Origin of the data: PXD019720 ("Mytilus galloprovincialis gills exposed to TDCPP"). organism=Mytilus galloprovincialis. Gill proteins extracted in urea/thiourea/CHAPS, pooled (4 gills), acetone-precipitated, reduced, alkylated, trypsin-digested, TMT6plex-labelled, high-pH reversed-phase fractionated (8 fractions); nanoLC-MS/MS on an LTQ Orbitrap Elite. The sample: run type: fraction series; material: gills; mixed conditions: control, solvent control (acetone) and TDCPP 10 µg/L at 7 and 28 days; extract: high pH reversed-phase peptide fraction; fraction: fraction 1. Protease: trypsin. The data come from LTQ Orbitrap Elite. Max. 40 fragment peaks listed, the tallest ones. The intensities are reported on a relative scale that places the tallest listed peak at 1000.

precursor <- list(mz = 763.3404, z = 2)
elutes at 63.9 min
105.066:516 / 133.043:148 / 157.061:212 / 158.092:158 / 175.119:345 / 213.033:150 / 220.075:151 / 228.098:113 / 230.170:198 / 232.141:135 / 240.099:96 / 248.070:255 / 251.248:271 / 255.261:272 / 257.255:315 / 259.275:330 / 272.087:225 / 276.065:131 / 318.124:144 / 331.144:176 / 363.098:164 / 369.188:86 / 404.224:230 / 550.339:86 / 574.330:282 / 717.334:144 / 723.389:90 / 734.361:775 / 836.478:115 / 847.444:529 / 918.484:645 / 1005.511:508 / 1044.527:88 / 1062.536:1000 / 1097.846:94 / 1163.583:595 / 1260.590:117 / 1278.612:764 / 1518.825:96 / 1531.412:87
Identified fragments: 1062.536 y10, 734.361 y6, 1278.612 y12, 918.484 y8, 1163.583 y11, 847.444 y7, 1005.511 y9, 175.119 y1, 574.330 y5, 248.070 b2, 404.224 y3, 331.144 internal IC[Carbamidomethyl]G, 363.098 b3, 158.092 y1-NH3, 220.075 a2, 133.043 imm C(cam), 717.334 y6-NH3, 276.065 internal C[Carbamidomethyl]D, 1260.590 y12-H2O, 1044.527 y10-H2O
Candidate: SC[Carbamidomethyl]DTGSAIC[Carbamidomethyl]GIQTR (99%)
Theoretical neutral mass: 1524.6661 Da
Share of listed intensity explained: 67%
Backbone bonds with an ion: 10 of 13
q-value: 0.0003
From protein: Vitelline membrane outer layer 1-like protein (MGAL_10B064031, A0A8B6E1P9)
Location: 176-189
Species: Mytilus galloprovincialis
Neutral mass: 1524.666 Da
Residues the ladder does not order: S1-C2, G10-I11, Q12-T13